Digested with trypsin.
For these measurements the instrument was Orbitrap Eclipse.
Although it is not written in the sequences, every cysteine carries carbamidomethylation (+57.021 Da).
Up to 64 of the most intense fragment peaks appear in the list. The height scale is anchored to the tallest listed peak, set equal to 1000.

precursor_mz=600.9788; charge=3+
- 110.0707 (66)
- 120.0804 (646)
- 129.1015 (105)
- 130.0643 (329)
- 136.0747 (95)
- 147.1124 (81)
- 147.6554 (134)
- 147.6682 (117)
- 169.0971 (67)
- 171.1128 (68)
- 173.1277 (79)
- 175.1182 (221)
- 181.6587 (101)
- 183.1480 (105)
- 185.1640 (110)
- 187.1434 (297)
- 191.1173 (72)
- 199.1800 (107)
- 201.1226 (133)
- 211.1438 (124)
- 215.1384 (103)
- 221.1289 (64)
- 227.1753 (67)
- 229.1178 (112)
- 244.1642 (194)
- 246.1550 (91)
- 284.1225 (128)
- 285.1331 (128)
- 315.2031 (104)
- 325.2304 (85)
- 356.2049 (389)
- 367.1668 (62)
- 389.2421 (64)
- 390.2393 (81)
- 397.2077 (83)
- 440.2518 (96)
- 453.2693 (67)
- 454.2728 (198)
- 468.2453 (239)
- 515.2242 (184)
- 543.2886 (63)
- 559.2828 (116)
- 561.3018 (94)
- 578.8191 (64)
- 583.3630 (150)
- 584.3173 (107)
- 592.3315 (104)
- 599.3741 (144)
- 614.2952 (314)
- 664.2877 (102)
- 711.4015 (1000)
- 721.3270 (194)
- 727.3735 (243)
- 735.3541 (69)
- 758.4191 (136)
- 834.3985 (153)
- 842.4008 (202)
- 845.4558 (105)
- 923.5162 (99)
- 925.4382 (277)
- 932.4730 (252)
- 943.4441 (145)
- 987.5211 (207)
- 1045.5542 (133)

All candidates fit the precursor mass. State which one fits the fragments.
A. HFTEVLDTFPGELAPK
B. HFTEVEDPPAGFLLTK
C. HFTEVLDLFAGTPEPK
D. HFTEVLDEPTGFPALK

The peptide is HFTEVLDTFPGELAPK (A).

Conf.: very high, 99%
Ion assignments:
147.1124 → y1
244.1642 → y2
315.2031 → y3
711.4015 → y7
356.2049 → y7(2+)
285.1331 → b2
515.2242 → b4
614.2952 → b5
727.3735 → b6
842.4008 → b7
943.4441 → b8
129.1015 → y1-18
925.4382 → b8-18
284.1225 → internal PGE
397.2077 → internal PGEL
468.2453 → internal PGELA
110.0707 → imm H
120.0804 → imm F